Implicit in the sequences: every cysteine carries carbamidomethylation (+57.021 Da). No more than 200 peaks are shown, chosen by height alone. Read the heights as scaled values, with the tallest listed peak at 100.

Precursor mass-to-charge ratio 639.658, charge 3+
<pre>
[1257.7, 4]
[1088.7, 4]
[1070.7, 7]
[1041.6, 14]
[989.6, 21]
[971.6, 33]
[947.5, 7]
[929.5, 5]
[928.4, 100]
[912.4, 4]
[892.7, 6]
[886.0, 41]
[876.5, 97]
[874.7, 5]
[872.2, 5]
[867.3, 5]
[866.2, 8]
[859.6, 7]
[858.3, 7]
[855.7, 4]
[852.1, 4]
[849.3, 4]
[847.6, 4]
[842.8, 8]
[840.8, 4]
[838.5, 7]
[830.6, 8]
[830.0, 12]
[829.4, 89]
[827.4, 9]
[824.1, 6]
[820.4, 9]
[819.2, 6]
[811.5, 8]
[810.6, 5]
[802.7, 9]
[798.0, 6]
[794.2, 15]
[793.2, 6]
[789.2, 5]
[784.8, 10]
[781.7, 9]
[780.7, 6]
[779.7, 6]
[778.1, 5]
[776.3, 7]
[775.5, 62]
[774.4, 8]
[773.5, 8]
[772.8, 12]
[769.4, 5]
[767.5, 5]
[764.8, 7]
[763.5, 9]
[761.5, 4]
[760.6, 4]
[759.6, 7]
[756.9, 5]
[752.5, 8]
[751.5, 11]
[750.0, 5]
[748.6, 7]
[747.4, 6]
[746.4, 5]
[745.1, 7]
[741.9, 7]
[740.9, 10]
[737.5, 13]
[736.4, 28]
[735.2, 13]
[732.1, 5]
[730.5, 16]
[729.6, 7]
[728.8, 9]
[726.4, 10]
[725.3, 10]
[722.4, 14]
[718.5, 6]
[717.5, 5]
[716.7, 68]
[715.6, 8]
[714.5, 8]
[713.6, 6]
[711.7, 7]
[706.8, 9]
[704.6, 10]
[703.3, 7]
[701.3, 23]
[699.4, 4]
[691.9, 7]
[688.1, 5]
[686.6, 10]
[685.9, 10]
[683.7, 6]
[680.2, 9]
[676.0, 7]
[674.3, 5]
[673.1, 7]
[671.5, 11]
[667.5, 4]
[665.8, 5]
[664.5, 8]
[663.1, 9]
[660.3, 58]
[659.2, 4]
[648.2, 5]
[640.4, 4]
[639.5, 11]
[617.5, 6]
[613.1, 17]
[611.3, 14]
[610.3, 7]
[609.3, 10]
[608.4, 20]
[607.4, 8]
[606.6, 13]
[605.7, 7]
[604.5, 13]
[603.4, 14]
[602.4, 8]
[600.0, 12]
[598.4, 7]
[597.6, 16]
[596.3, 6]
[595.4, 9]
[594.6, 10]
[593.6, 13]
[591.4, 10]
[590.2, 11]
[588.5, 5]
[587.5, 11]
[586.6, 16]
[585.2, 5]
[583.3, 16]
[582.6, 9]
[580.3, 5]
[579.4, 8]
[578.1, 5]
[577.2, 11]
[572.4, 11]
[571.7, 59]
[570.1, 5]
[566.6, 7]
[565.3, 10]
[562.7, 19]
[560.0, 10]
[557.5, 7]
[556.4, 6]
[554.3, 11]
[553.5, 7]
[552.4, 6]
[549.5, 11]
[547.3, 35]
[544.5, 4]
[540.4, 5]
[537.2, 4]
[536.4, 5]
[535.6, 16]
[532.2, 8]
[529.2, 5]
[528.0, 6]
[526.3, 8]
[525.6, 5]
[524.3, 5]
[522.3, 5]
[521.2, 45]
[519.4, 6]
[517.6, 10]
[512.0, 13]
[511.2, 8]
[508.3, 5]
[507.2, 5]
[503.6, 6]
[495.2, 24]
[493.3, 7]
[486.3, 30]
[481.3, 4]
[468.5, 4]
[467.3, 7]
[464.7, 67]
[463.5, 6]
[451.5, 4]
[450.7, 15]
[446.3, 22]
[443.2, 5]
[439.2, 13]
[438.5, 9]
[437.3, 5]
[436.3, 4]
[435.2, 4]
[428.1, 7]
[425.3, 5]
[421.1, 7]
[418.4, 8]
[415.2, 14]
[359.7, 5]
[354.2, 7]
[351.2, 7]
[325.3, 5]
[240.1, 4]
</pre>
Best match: (fo)-TAHSFEQVLTDITDAIK
Conf.: 30%
Also possible: TAHS(fo)FEQVLTDITDAIK, 20%; T(fo)AHSFEQVLTDITDAIK, 15%
Localization is not certain.
Fragment annotation (first sequence): 928.4 (b8) | 876.5 (y8) | 829.4 (b7 or b15 2+) | 464.7 (b8 2+) | 775.5 (y7) | 571.7 (b10 2+) | 660.3 (y6) | 521.2 (b9 2+) | 886.0 (b16 2+) | 547.3 (y5) | 486.3 (y9-H2O 2+) | 736.4 (b13 2+) | 495.2 (y9 2+) | 701.3 (b6) | 446.3 (y4) | 989.6 (y9) | 415.2 (b7 2+) | 1041.6 (b9) | 685.9 (b12 2+) | 776.3 (y7 M+1) | 929.5 (b8 M+1) | 425.3 (b4) | 1257.7 (b11) | 1088.7 (y10)

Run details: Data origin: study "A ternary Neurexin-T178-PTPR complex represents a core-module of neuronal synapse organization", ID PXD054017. The study's record names Mus musculus and Rattus norvegicus. Sample conditions: material: brain membrane fraction; treatment: affinity purification with anti-RTN4R; method: Orbitrap Elite, CID top10. Protein digestion was performed with trypsin. Fragment tolerance: 0.5 m/z.